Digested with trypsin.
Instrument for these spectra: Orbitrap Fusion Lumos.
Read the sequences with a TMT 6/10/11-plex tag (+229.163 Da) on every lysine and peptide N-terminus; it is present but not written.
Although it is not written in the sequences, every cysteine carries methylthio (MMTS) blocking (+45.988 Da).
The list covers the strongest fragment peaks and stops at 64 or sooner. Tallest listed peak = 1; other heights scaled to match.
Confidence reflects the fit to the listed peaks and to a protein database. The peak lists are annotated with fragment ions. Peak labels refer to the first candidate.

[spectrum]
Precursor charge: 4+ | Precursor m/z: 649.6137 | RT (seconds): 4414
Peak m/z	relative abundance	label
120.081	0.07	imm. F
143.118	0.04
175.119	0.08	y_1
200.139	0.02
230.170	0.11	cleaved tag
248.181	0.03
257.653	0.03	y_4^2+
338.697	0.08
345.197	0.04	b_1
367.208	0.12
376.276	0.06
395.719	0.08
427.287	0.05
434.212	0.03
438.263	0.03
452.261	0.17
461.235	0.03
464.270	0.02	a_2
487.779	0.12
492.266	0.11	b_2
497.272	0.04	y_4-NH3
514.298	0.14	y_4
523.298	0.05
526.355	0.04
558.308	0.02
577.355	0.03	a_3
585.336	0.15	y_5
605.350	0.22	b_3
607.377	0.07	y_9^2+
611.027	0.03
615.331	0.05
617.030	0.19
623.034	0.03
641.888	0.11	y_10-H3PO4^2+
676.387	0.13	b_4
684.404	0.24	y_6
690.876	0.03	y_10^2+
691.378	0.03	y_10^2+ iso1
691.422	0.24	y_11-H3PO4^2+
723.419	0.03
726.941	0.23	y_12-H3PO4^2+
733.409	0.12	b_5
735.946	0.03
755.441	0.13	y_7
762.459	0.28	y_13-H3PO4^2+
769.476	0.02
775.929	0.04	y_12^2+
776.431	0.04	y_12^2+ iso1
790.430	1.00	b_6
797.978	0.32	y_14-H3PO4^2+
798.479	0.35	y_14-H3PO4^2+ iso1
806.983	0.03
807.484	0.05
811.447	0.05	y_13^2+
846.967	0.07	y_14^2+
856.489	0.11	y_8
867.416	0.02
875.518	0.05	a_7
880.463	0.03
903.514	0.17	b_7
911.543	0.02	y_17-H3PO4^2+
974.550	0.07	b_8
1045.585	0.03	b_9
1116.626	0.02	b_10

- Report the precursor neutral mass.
  Applying (m/z − 1.00728) × 4 yields 2594.426 Da.

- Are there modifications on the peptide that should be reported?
  Yes, namely phosphorylation on S12.

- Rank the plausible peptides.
  DFLAGGIAAAVS(ph)KTAVAPIER (confidence 99%)